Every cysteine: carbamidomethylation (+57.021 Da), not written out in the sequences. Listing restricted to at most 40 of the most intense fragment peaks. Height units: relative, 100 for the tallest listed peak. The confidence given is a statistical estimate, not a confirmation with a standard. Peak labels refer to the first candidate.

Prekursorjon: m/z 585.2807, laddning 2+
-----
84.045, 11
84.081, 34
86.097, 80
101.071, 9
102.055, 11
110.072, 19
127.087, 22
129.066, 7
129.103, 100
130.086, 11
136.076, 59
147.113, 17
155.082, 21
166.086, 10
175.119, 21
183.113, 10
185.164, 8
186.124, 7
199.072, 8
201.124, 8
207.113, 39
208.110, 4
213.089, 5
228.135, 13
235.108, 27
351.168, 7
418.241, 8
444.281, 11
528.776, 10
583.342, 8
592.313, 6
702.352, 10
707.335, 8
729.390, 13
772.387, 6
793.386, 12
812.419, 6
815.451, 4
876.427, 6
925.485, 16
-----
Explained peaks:
84.045 → imm E-H2O
84.081 → imm K-NH3
86.097 → imm L/I
101.071 → imm Q
102.055 → imm E
129.103 → y1-H2O
130.086 → y1-NH3
136.076 → imm Y
147.113 → y1
186.124 → y2-H2O
207.113 → a2
235.108 → b2
351.168 → y3
592.313 → y5
707.335 → y6
772.387 → y7-CH4SO
Interpretation: AYVEDLQM(ox)GK
Probability: 99%
Modifications: oxidation on M8 | Monoisotopic mass: 1168.5434 Da | Precursor mass error: +2.9 ppm | Bond coverage: 5 of 9 | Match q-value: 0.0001 | Taxon: Phaeocystis antarctica | Observed mass: 1168.547 Da

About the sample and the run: Species: Phaeocystis antarctica. The protease used was trypsin. Mass spectrometer: Q Exactive.